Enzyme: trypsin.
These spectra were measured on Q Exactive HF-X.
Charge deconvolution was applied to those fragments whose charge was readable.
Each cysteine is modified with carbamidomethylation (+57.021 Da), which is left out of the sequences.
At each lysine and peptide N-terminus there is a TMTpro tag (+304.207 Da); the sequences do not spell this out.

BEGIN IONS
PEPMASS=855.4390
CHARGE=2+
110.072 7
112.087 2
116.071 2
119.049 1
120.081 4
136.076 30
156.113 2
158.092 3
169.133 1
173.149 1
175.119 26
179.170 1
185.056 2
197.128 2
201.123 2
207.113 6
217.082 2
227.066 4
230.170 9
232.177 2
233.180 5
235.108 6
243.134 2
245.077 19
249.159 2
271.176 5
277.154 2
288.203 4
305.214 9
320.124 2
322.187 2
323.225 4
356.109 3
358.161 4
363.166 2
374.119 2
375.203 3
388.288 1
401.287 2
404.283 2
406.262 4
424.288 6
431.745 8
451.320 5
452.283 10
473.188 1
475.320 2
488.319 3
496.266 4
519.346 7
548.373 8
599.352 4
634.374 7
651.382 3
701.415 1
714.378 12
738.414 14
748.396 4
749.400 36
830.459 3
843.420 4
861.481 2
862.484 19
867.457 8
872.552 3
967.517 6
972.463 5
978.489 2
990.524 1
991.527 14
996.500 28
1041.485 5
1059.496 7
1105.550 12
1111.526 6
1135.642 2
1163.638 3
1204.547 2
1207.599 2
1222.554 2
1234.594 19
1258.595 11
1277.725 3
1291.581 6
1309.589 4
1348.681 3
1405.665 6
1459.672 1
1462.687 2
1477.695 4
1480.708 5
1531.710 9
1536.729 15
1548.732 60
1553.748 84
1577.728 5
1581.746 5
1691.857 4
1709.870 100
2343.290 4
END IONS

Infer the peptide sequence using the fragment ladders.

The precursor has m/z 855.4390 and charge 2+, which gives a neutral mass of 1708.863 Da.

Beginning at water plus a proton (19.018), read the y ions from the C-terminus:
y1 175.119: +156.101 = R
y2 288.203: +113.084 = L/I
y3 401.287: +113.084 = L/I
y4 488.319: +87.032 = S
y5 651.382: +163.063 = Y
y6 738.414: +87.032 = S
y7 867.457: +129.043 = E
y8 996.500: +129.043 = E
y9 1111.526: +115.026 = D
y10 1258.595: +147.069 = F
Step from the last y ion to MH+: 451.28 = F with the terminal +304.21

b-ion ladder, read starting at the N-terminus, from a single proton (1.007):
b1 452.283: +451.276 = F with the terminal +304.21
b2 599.352: +147.069 = F
b3 714.378: +115.026 = D
b4 843.420: +129.042 = E
b5 972.463: +129.043 = E
b6 1059.496: +87.033 = S
b7 1222.554: +163.058 = Y
b8 1309.589: +87.035 = S
Step from the final b ion to the whole peptide (MH+ - H2O): 382.27 = a gap of unknown composition

FFDEESYSILR matches; calculated mass 1708.863 Da. Telling L from I takes more than these masses.

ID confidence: firm
Annotated peaks: 112.09: imm. R-NH3, 120.08: imm. F, 136.08: imm. Y, 158.09: y1-NH3, 175.12: y1, 271.18: y2-NH3, 288.20: y2, 305.21: intact tag, 356.11: int DEE-H2O, 374.12: int DEE, 401.29: y3, 424.29: a1, 452.28: b1, 488.32: y4, 599.35: b2, 651.38: y5, 714.38: b3, 738.41: y6, 843.42: b4, 867.46: y7, 972.46: b5, 978.49: y8-H2O, 996.50: y8, 1041.49: b6-H2O, 1059.50: b6, 1111.53: y9, 1204.55: b7-H2O, 1222.55: b7, 1258.60: y10, 1291.58: b8-H2O, 1309.59: b8, 1709.87: prec